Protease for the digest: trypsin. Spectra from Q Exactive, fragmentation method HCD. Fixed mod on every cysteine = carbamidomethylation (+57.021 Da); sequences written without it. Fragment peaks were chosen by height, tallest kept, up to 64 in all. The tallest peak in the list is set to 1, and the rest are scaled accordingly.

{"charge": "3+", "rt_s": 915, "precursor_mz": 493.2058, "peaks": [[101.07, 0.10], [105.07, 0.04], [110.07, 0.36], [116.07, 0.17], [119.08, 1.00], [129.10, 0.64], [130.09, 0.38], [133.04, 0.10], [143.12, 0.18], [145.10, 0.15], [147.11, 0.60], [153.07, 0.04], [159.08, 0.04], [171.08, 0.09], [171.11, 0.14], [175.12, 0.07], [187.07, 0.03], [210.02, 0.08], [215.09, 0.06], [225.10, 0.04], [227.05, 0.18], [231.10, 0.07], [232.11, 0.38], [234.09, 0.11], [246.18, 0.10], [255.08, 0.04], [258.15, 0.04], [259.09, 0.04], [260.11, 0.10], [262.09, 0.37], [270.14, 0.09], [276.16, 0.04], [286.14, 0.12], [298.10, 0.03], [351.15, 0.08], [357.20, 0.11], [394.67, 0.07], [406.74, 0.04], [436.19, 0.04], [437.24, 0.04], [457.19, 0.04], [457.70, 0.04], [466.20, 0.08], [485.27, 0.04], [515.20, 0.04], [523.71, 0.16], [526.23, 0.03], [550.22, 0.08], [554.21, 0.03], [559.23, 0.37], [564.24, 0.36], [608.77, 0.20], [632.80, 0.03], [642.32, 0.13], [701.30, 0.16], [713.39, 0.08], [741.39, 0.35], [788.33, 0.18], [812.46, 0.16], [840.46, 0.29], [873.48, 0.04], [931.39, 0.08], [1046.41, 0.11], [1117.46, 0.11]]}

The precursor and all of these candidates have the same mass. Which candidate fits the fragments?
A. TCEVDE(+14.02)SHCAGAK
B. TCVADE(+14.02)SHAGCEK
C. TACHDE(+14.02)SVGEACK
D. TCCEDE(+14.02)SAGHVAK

Candidate B: TCVADE(+14.02)SHAGCEK. Tally of matched b and y ions: 3 for A, 16 for B, 2 for C and 3 for D.

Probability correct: 0.90
Identified fragments:
mz,ion
147.11,y1
276.16,y2
436.19,y3
564.24,y5
701.30,y6
351.15,y6(2+)
788.33,y7
394.67,y7(2+)
931.39,y8
466.20,y8(2+)
1046.41,y9
523.71,y9(2+)
1117.46,y10
559.23,y10(2+)
608.77,y11(2+)
262.09,b2
129.10,y1-H2O
130.09,y1-NH3
258.15,y2-H2O
457.19,y8-H2O(2+)
515.20,y9-NH3(2+)
550.22,y10-H2O(2+)
234.09,a2
143.12,VA-CO internal
159.08,AD-CO internal
171.11,VA internal
187.07,AD internal
225.10,SH internal
231.10,E(+14.02)S internal
232.11,CV-CO internal
259.09,DE(+14.02) internal
260.11,CV internal
286.14,VAD internal
110.07,imm. H
133.04,imm. C(cam)
457.70,y8-H2O(2+) isotope